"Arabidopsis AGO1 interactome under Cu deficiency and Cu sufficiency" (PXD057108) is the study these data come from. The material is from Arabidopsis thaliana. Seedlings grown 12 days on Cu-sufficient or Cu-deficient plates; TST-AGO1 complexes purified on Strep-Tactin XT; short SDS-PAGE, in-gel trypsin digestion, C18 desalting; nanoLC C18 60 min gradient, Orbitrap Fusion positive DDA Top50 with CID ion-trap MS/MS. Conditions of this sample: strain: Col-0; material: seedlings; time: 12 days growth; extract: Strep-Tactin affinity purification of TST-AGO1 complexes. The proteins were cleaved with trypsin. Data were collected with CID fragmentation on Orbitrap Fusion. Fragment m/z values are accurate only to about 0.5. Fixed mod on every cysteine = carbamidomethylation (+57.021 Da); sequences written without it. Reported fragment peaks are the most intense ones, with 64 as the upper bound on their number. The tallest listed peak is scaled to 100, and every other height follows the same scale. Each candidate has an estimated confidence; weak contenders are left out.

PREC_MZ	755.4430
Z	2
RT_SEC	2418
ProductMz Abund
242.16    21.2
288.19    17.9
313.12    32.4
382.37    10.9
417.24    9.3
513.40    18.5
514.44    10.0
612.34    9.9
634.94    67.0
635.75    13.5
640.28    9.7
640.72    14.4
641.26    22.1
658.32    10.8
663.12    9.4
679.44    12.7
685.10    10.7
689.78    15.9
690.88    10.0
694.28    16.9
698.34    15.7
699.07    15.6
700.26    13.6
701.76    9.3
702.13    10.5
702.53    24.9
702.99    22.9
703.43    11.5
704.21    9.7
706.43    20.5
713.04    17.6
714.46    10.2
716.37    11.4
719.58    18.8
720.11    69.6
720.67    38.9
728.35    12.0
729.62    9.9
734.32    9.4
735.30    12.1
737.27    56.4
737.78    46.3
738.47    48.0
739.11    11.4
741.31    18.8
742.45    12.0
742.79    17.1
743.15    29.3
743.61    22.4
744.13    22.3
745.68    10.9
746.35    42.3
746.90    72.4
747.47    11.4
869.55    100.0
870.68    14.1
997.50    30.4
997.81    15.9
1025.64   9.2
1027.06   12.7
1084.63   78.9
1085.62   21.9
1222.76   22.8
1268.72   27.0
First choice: LQALSKNPQLELR (0.99)
Formula: C66H116N20O20 | Precursor error: +2.6 ppm | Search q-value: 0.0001 | Observed mass: 1508.871 Da | Order not fixed by the main ion series: N7-P8, Q9-L10, L12-R13
Peak identities:
y(2)	288.19
y(3)	417.24
y(5)	658.32
y(7)	869.55
y(8)	997.50
y(9)	1084.63
y(11)	1268.72
y(11)^2+	634.94
y(12)^2+	699.07
b(2)	242.16
b(3)	313.12
b(5)	513.40
b(11)	1222.76
y(5)-H2O	640.28
b(6) or y(5)-NH3	641.26
p-H2O^2+	746.90
y(7) 13C	870.68
y(9) 13C	1085.62